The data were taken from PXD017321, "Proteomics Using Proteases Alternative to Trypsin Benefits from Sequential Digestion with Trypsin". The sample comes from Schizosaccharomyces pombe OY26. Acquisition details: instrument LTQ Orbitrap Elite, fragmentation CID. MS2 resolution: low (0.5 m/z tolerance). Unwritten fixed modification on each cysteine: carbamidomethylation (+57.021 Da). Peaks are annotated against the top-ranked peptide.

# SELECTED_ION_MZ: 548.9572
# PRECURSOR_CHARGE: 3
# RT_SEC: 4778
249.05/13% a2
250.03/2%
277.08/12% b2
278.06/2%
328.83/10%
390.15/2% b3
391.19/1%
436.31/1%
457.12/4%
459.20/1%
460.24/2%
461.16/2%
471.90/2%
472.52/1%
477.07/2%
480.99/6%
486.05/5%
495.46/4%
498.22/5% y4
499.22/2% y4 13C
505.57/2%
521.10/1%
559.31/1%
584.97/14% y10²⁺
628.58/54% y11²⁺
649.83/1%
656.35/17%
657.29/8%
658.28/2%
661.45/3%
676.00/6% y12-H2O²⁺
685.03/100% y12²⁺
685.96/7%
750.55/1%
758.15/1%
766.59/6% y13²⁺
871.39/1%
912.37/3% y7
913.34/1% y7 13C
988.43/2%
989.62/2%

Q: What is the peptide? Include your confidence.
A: LYLSGAKPWMPRPE, probability 99%